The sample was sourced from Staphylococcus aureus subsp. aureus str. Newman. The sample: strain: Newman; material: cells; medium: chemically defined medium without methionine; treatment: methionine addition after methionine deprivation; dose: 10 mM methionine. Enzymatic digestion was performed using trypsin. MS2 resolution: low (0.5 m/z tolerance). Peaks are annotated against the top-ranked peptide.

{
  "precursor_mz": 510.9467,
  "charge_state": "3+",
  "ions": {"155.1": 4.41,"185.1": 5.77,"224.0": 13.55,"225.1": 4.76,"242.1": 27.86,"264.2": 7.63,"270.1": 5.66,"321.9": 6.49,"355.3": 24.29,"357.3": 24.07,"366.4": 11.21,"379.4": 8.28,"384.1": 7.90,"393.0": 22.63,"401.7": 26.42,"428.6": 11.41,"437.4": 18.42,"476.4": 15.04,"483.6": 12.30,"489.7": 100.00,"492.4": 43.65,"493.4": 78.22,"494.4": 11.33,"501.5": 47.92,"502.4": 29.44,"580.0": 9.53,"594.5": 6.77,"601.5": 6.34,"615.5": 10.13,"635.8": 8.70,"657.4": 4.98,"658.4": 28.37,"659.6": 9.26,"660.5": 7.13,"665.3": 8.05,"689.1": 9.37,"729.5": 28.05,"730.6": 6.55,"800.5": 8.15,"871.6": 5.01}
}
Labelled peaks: {"y1+ +K(+8.01)": 155.1, "y5+": 601.5, "y6+ +G": 658.4, "y7+ +A": 729.5, "y8+ +A": 800.5, "y9+ +A": 871.6, "b6++": 366.4, "b7++ +A": 401.7, "b8++ +A": 437.4, "b11++ +GVE": 580.0, "y3-H2O+": 355.3, "b7-H2O++": 393.0, "b13++ or y13-H2O++": 689.1, "y7+ M+1": 730.6}
Peptide call: K(+8.01)R(+10.01)QTQAAAGVEAM(+15.99)K(+8.01) (0.99)
Calculated monoisotopic mass: 1529.8194 Da | Matched intensity: 29% | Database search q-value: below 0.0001 | Precursor neutral mass: 1529.818 Da | Residues the ladder does not order: K1-Q5, V10-E11, A12-M13